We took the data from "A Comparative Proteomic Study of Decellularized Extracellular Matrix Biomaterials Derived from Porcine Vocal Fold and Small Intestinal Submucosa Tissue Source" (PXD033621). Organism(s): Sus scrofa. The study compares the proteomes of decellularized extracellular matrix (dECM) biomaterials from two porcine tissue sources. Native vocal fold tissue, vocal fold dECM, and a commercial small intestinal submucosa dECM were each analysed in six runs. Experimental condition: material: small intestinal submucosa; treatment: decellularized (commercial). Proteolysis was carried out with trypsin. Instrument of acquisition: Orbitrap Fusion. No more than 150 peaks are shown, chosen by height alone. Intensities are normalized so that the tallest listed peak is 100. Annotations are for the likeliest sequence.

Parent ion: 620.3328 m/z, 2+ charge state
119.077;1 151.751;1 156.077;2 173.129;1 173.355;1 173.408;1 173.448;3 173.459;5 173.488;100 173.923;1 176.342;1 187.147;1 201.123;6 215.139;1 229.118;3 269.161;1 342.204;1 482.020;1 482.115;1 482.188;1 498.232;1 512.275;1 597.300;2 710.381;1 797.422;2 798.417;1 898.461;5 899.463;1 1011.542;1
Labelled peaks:
156.077 y(1)
269.161 y(2)
498.232 y(4)
597.300 y(5)
710.381 y(6)
797.422 y(7)
898.461 y(8)
1011.542 y(9)
229.118 b(2)
342.204 b(3)
512.275 b(5)-H2O
201.123 a(2)
899.463 y(8) iso1
Ranked matches:
1. DIITSIVNDLH, secure, 99%
Theoretical neutral mass: 1238.6507 Da
Precursor error: +0.3 ppm
Share of listed intensity explained: 20%
Bonds covered: 8 of 10
Neutral mass: 1238.651 Da
Termini: one end was not made by the enzyme